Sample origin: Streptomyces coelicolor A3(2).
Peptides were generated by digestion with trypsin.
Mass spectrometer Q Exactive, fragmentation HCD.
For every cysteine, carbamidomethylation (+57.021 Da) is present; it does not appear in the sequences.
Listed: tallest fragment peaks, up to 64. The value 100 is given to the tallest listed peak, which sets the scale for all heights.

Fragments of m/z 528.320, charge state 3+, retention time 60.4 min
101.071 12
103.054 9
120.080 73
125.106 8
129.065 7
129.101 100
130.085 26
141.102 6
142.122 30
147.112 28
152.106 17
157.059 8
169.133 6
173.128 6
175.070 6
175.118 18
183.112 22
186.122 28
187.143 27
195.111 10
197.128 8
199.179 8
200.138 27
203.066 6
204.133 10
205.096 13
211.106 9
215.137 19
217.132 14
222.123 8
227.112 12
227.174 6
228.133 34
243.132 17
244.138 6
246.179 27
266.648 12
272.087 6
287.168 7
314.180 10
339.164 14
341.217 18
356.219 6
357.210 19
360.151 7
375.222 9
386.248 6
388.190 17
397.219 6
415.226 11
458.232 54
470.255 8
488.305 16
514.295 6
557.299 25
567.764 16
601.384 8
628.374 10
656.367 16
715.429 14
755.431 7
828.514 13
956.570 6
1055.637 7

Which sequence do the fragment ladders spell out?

Taking the precursor at m/z 528.320 with its charge of 3+, we get a neutral mass of 1581.938 Da.

y series, reading in from the C-terminus, initial value water plus a proton (19.018):
y1 147.112: +128.094 = K
y2 246.179: +99.067 = V
y3 375.222: +129.043 = E
y4 488.305: +113.083 = L/I
y5 601.384: +113.079 = L/I
y6 715.429: +114.045 = N
y7 828.514: +113.085 = L/I
y8 956.570: +128.056 = Q
y9 1055.637: +99.067 = V
What remains between the final y ion and the whole peptide (MH+)? 527.31 = an open gap

Start at 1.007 (a proton) and follow the b series from the N-terminus:
b2 215.137: +214.130 = a gap that fits L/I + T (order open)
b 755.431: +540.294 = an open gap

The complement of y 1055.637 lies 313.18 from b 215.137: an open gap

From these steps alone: (214.130 Da)(313.18 Da)VQLNLLEVK. L = Leu or Ile.

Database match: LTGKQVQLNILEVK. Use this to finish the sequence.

214.130 = LT (calculated 214.132)
313.18 = GKQ (calculated 313.175)
The peptide's calculated mass is 1581.945 Da.

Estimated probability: 99%
Fragment annotation: y1 147.112; y2 246.179; y3 375.222; y4 488.305; y5 601.384; y6 715.429; y7 828.514; y8 956.570; y9 1055.637; b2 215.137; b7 755.431; y1-H2O 129.101; y1-NH3 130.085; y3-H2O 357.210; b2-H2O 197.128; a2 187.143; TGK internal 287.168; GKQ internal 314.180; VQL internal 341.217; TGKQ internal 415.226; NILE internal 470.255; Imm-Q 101.071